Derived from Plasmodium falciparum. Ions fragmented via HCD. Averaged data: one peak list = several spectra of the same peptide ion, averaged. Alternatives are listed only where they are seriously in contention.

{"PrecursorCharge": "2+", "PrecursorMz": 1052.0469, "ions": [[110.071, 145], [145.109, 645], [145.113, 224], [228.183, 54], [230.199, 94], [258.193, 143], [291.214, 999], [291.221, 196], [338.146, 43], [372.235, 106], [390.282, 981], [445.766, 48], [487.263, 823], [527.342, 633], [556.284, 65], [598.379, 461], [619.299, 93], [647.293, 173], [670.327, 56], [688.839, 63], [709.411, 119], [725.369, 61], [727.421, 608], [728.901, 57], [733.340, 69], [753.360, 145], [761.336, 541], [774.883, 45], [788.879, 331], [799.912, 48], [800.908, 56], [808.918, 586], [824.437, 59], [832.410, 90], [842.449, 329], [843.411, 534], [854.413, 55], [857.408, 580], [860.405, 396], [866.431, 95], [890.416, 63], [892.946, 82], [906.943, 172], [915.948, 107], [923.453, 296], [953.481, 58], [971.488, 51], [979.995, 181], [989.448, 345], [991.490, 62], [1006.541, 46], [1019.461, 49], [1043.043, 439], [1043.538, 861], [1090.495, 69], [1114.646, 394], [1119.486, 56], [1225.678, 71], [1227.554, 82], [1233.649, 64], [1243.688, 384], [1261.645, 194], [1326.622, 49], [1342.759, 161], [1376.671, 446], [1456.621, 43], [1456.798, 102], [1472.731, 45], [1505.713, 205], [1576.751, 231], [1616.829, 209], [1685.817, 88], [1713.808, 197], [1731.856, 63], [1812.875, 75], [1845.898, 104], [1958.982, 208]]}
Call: (itraq4)-INDC(cam)NVEK(itraq4)DEAHVK(itraq4) - 99%
Chemical formula: C80[13C]9H147N24[15N]3O29S; Cleavages seen: 13 of 13; Source protein: Merozoite surface protein 1 (MSP1, Q8I0U8); Residues: 1525-1538
Fragment assignments:
immonium H 110.071
cleaved tag 145.109
a1 230.199
b1 258.193
y1 291.214
int EAH 338.146
b2 372.235
y2 390.282
b3 487.263
y3 527.342
y4 598.379
a4 619.299
b4 647.293
b9 2+ 688.839
y5-H2O 709.411
y5 727.421
y10 2+ 728.901
a5 733.340
b10 2+ 753.360
b5 761.336
b11 2+ 788.879
y11-H2O 2+ 799.912
y11 2+ 808.918
y6-H2O 824.437
a6 832.410
y6 842.449
b12 2+ 857.408
b6 860.405
y12 2+ 866.431
b13 2+ 906.943
y13 2+ 923.453
b7 989.448
parent-H2O 2+ 1043.043
parent-NH3 2+ 1043.538
y7 1114.646
y8-H2O 1225.678
a8 1233.649
y8 1243.688
b8 1261.645
y9 1342.759
b9 1376.671
y10 1456.798
b10 1505.713
b11 1576.751
y11 1616.829
a12 1685.817
b12 1713.808
y12 1731.856
b13 1812.875
y13 1845.898